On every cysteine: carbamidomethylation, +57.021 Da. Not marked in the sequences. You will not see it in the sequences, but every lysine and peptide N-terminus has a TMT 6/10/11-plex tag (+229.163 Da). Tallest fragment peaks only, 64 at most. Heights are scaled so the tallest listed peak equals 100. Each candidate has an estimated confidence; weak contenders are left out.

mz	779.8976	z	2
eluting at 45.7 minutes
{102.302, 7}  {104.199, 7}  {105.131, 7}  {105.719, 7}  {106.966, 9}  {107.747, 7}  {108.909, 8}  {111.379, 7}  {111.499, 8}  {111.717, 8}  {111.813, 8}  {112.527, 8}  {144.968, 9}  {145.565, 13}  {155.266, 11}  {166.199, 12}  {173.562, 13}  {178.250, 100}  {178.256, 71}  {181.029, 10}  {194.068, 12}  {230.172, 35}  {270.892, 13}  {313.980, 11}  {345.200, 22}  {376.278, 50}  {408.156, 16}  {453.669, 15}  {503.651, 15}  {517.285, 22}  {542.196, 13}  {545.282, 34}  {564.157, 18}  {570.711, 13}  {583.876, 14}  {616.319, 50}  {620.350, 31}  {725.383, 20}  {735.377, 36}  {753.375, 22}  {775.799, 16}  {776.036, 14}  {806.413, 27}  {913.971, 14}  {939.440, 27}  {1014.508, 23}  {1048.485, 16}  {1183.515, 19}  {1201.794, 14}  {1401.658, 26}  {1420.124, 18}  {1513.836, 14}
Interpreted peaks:
* 230.172 = intact tag
* 345.200 = b1
* 376.278 = y1
* 517.285 = a3
* 545.282 = b3
* 616.319 = b4
* 620.350 = y3
* 725.383 = a5
* 735.377 = y4
* 753.375 = b5
* 806.413 = y5
* 939.440 = b7
* 1014.508 = y7
* 1183.515 = b9
ID: DAEAHADEDK - firm
Molecular formula: C59[13C]8H105N15[15N]2O25
Bond coverage: 7 of 9
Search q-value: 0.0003
Protein: Chaperone protein DnaK (dnaK, B8FUN4)
Location: 489-498
Observed mass: 1557.781 Da

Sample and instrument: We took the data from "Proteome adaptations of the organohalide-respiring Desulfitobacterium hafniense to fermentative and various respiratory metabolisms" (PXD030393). The sample is from Desulfitobacterium hafniense DCB-2. Conditions of this sample: strain: DCB-2; material: cells; extract: OFF-Gel peptide fraction; fraction: 01. The protein sample was treated with trypsin for digestion. MS2 spectra: HCD, acquired on Orbitrap Fusion Lumos.